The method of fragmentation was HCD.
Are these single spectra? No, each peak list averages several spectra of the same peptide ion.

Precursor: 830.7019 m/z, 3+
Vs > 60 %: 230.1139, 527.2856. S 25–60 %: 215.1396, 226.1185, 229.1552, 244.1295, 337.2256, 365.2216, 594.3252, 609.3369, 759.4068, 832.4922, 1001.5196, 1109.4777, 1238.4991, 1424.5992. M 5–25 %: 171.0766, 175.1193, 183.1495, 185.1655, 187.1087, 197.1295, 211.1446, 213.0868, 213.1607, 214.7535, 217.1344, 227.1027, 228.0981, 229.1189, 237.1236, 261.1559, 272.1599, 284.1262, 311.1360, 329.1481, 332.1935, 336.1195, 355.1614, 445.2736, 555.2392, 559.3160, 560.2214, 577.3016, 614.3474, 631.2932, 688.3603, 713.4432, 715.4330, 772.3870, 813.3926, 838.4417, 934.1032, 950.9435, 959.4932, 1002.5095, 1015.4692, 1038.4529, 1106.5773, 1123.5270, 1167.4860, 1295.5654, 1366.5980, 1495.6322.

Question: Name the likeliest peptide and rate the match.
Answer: GTSTYDGLSLAWAC[+305.0682]AENLANK [confident, 99%]

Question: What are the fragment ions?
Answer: 228.0981 is b3-H2O, 244.1295 is y2-NH3, 261.1559 is y2, 272.1599 is int(SLA), 329.1481 is b4-H2O, 332.1935 is y3, 336.1195 is int(YDG), 445.2736 is y4, 559.3160 is y5, 688.3603 is y6, 759.4068 is y7, 1167.4860 is y8, 1238.4991 is y9, 1424.5992 is y10, 1495.6322 is y11

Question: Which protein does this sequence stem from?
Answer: DNA mismatch repair protein MutS (mutS, P23909), residues 698 to 718.

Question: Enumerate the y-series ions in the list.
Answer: y2, y3, y4, y5, y6, y7, y8, y9, y10 and y11.

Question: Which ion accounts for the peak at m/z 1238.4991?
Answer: The signal at m/z 1238.4991 is annotated y9: the last 9 residues (ACAENLANK), charge 1+.